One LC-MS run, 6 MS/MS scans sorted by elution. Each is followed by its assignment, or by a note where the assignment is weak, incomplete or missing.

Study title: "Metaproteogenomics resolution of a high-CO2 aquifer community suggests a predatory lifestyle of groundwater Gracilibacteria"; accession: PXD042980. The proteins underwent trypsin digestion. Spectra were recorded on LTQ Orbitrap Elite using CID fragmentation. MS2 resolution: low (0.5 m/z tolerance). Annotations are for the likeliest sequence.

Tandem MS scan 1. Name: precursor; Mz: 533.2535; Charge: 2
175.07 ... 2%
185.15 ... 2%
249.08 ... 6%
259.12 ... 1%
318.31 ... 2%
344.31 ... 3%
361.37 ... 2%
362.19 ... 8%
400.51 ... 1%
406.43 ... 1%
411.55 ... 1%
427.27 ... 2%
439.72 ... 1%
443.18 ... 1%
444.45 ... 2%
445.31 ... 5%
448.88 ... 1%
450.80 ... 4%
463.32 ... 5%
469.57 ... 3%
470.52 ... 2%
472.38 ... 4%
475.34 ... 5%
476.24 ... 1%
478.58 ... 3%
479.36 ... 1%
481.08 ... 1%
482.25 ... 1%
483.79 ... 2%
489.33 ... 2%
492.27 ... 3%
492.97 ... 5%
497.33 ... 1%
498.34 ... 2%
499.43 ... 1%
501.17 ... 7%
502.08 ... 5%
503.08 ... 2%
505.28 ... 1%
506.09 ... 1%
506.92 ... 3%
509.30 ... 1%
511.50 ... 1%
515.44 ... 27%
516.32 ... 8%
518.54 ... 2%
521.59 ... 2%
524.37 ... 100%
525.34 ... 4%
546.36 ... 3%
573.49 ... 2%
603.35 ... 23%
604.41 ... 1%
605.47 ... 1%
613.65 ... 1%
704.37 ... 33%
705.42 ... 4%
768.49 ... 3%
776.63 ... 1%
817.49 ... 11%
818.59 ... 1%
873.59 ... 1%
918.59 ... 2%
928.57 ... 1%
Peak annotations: 475.34 [y4], 546.36 [y5 +A], 603.35 [y6 +G], 704.37 [y7 +T], 817.49 [y8 +L], 249.08 [b2 +M(+15.99)T], 362.19 [b3 +L], 463.32 [b4 +T], 705.42 [b7 +GAN], 450.80 [y9-H2O 2+], 445.31 [b4-H2O], 492.27 [a5], 524.37 [precursor-H2O 2+], 476.24 [y4 iso1], 604.41 [y6 iso1], 818.59 [y8 iso1]
Peptide: M(+15.99)TLTGANADR
Estimated confidence: confident

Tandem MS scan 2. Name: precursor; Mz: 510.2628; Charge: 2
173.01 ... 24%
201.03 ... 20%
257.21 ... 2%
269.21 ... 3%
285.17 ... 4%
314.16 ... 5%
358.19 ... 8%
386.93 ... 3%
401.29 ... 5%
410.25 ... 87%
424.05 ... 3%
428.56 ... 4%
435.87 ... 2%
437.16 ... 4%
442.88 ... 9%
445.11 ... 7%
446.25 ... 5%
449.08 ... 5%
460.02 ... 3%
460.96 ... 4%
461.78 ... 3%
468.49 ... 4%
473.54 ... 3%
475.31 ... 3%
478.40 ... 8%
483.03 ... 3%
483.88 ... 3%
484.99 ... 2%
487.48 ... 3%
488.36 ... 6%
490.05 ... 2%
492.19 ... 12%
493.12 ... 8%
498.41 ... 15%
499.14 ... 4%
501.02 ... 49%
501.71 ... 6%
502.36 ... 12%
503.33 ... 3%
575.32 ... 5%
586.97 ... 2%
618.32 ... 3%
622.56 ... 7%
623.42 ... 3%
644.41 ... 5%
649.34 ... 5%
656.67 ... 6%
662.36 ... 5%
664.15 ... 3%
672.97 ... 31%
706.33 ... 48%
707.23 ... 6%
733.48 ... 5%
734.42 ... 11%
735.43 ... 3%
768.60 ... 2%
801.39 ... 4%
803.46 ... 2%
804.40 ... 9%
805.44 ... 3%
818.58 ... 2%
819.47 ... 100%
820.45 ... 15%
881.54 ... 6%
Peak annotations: 358.19 [y3 +PNK], 445.11 [y4 +S], 502.36 [y5 +G], 649.34 [y6 +M(+15.99)], 706.33 [y7 +G], 819.47 [y8 +I], 410.25 [y8 2+], 201.03 [b2 +TV], 314.16 [b3 +I], 575.32 [b6 +GM(+15.99)G], 662.36 [b7 +S], 801.39 [y8-H2O], 644.41 [b7-H2O], 173.01 [a2], 501.02 [precursor-H2O 2+], 503.33 [y5 iso1], 707.23 [y7 iso1], 820.45 [y8 iso1]
Peptide: TVIGM(+15.99)GSPNK
Estimated confidence: confident

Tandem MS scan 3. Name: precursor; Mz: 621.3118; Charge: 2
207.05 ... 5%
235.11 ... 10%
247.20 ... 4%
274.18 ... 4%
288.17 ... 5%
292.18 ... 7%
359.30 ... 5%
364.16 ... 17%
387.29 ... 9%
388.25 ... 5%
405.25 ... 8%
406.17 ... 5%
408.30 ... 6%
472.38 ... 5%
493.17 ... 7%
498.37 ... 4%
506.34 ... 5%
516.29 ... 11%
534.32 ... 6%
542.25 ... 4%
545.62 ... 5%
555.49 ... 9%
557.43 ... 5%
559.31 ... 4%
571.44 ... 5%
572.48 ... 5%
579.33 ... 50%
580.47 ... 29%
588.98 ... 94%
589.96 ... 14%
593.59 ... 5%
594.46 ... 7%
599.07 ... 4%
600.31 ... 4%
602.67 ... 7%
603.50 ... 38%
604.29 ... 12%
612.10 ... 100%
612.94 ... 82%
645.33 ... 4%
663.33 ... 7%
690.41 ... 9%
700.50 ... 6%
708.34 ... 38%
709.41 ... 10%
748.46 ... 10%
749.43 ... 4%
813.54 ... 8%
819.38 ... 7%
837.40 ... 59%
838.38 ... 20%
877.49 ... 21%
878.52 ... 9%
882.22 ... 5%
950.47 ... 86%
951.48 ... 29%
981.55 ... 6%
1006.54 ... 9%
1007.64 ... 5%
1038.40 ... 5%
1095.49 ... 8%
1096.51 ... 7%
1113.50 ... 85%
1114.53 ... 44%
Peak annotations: 408.30 [y4], 579.33 [y6 +GN], 708.34 [y7 +E], 837.40 [y8 +E], 950.47 [y9 +I], 1113.50 [y10 +Y], 557.43 [y10 2+], 292.18 [b2 +KY], 405.25 [b3 +I], 534.32 [b4 +E], 663.33 [b5 +E], 981.55 [b8 +GNF], 1038.40 [b9 +G], 690.41 [y7-H2O], 819.38 [y8-H2O], 274.18 [b2-H2O], 387.29 [b3-H2O], 516.29 [b4-H2O], 645.33 [b5-H2O], 506.34 [a4], 612.10 [precursor-H2O 2+], 709.41 [y7 iso1], 838.38 [y8 iso1], 951.48 [y9 iso1], 1114.53 [y10 iso1]
Peptide: KYIEEGNFGGK
Estimated confidence: confident

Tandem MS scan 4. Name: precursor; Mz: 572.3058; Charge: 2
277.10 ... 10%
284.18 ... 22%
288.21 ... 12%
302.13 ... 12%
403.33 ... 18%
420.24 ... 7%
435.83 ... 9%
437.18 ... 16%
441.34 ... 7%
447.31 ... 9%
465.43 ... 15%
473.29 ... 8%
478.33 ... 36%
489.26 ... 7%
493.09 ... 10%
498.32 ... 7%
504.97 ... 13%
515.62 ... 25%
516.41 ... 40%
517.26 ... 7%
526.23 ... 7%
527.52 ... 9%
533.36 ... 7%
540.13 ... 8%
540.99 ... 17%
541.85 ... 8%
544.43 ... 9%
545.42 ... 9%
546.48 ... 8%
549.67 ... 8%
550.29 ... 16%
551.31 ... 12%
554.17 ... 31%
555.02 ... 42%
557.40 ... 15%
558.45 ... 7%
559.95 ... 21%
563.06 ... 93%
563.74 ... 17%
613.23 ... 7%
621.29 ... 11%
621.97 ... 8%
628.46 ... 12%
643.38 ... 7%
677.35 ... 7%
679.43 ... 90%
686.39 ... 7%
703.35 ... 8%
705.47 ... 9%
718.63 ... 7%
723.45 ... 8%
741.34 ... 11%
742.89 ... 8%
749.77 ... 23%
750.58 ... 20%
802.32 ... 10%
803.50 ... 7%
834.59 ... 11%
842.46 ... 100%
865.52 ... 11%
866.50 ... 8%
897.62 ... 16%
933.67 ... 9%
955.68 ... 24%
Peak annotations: 288.21 [y2 +IR], 403.33 [y3 +D], 516.41 [y4 +I], 679.43 [y5 +Y], 842.46 [y6 +Y], 955.68 [y7 +I], 478.33 [y7 2+], 302.13 [b3 +STI], 465.43 [b4 +Y], 628.46 [b5 +Y], 741.34 [b6 +I], 498.32 [y4-H2O], 284.18 [b3-H2O], 447.31 [b4-H2O], 723.45 [b6-H2O], 563.06 [precursor-H2O 2+], 517.26 [y4 iso1]
Peptide: STIYYIDIR
Estimated confidence: confident

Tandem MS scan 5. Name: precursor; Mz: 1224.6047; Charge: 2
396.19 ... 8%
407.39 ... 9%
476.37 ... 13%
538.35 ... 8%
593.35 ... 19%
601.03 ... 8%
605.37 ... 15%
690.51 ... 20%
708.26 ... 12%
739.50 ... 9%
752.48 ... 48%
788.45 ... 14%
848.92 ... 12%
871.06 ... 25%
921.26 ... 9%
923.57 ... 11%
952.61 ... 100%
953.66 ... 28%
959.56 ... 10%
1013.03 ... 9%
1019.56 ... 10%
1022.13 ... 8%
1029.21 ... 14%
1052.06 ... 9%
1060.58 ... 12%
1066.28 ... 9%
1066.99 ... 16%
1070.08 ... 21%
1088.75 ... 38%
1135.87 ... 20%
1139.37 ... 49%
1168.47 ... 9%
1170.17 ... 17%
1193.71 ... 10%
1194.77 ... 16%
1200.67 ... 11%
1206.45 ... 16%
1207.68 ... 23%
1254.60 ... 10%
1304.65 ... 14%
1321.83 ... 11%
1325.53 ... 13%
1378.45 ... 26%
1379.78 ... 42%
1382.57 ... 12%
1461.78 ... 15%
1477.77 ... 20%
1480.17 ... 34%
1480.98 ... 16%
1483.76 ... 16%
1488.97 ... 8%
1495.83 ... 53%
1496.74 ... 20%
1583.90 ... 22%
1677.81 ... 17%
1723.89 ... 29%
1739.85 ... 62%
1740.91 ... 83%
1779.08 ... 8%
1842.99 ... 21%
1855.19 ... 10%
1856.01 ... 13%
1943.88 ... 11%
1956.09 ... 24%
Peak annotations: 605.37 [y5], 752.48 [y6 +F], 952.61 [y8 +SL], 1193.71 [y10 +QI], 1379.78 [y12 +GE], 1740.91 [y15 +PYT], 871.06 [y15 2+], 1856.01 [y16 +D], 1060.58 [y18 2+ +YT], 1139.37 [y20 2+ +TG], 593.35 [b6], 708.26 [b7 +D], 1583.90 [b15], 1723.89 [y15-NH3], 690.51 [y12 2+ or b7-H2O], 953.66 [y8 iso1]
Peptide: AVTGYTDPYTGEQISLFQAMKK
Estimated confidence: leaning
Next best: AVTGYTDPYTGQQISLFQAMQK selected as M+1 (doubtful)

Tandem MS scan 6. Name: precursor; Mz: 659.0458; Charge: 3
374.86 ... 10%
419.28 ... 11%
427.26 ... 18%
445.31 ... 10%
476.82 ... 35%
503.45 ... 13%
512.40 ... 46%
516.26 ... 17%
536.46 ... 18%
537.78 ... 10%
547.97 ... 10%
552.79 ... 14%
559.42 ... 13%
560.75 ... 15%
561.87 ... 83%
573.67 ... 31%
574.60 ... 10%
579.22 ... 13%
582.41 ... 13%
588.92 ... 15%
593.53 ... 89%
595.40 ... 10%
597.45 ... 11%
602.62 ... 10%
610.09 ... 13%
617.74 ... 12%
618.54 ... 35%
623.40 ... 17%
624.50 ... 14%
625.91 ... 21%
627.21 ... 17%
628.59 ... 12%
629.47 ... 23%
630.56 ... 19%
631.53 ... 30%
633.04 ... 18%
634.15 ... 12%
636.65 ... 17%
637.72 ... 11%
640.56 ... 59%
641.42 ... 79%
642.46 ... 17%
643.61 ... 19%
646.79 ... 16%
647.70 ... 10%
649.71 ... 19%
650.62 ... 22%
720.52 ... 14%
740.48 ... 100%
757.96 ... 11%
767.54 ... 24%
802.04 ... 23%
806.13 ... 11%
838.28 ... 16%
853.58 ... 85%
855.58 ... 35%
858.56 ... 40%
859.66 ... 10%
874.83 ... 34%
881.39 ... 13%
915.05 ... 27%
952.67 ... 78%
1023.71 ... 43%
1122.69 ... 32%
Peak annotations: 536.46 [y4], 593.53 [y5 +G], 740.48 [y6 +F], 853.58 [y7 +I], 952.67 [y8 +V], 1023.71 [y9 +A], 767.54 [y14 2+], 640.56 [b6], 855.58 [b8 +TN], 476.82 [b9 2+ +P], 1122.69 [b11 +AV], 561.87 [b11 2+], 720.52 [b14 2+ +IFG], 802.04 [b15 2+ +Y], 858.56 [b16 2+ +L], 915.05 [b17 2+ +L], 623.40 [b6-NH3], 512.40 [y9 2+ or b10 2+]
Peptide: IITNPTTNPAVIFGYLLK
Estimated confidence: confident